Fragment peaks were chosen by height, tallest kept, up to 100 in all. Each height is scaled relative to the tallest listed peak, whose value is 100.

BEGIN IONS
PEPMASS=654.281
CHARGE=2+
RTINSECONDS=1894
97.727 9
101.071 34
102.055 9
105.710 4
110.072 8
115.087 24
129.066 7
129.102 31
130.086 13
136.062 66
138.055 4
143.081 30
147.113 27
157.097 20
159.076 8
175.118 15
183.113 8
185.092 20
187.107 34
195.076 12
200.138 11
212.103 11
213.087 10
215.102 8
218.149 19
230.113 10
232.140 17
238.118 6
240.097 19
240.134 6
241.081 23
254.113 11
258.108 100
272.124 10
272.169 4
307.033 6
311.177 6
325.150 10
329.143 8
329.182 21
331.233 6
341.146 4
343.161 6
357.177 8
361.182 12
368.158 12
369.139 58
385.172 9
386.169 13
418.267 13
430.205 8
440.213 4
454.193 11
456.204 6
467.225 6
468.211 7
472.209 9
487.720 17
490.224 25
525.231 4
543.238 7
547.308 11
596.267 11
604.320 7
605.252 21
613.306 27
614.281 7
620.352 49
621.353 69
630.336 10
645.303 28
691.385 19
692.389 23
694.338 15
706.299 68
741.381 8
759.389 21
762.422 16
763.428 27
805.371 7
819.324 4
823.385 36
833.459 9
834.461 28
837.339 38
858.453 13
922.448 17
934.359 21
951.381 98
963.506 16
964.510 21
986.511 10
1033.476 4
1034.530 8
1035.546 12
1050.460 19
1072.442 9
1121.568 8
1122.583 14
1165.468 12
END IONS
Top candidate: AADVNMTDEEGR, 0.99
Modifications: none | Monoisotopic mass: 1306.5459 Da | Bond coverage: 10 of 11 | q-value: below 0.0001 | Protein's organism: Mus musculus
Explained peaks: 102.055 is immonium E, 115.087 is a2+, 143.081 is b2+, 175.118 is y1+, 230.113 is a3+, 232.140 is y2+, 240.097 is b3-H2O+, 258.108 is b3+, 329.143 is DVN internal, 329.182 is a4+, 357.177 is b4+, 361.182 is y3+, 454.193 is b5-NH3+, 472.209 is y4-H2O+, 490.224 is y4+, 605.252 is y5+, 706.299 is y6+, 819.324 is y7-H2O+, 837.339 is y7+, 934.359 is y8-NH3+, 951.381 is y8+, 1165.468 is y10+
Likely co-fragmented peptide: SPSAEAAAPPPGPR [z=2] - 185.092 is b2+, 272.124 is b3+, 272.169 is y2+, 343.161 is b4+, 543.238 is b6+, 614.281 is b7+, 620.352 is y6+, 691.385 is y7+, 762.422 is y8+, 833.459 is y9+

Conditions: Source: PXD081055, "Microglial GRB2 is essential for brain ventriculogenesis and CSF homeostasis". Organism: Mus musculus. Sample details: material: whole brain; genotype: wild type (Grb2 fl/fl control). Protease: trypsin. Setup: Q Exactive Plus, HCD.